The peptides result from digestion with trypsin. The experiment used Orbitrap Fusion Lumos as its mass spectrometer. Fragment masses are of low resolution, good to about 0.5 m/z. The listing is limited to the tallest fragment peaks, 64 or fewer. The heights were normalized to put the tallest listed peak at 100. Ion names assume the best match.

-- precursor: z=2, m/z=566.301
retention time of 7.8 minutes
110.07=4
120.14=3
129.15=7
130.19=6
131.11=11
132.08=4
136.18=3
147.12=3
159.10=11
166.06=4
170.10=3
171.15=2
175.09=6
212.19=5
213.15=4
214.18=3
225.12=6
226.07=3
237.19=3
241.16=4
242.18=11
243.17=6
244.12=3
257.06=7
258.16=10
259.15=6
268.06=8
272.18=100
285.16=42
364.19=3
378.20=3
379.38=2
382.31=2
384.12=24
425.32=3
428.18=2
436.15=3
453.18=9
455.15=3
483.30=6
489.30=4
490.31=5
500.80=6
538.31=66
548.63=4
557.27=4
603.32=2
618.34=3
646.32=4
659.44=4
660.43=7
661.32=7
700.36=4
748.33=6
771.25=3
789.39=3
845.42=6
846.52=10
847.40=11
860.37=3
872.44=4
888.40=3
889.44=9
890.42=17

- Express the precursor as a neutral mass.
  Computed: 1130.587 Da. Method: (m/z − 1.00728) × 2.

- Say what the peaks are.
  110.07 imm. H, 136.18 imm. Y, 175.09 y1, 242.18 b4++, 257.06 a2, 272.18 y2, 285.16 b2, 384.12 b3, 483.30 b4, 618.34 a5, 646.32 b5, 748.33 y6, 847.40 y7, 860.37 b7

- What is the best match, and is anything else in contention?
  FHVVYVDPR, 98%

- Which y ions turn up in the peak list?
  y1, y2, y6 and y7.

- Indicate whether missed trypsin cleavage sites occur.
  Missed sites: 0.

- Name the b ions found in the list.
  b2, b3, b4, b5 and b7.

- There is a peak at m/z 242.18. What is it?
  At m/z 242.18: b4++, corresponding to the first 4 residues (FHVV), charge 2+.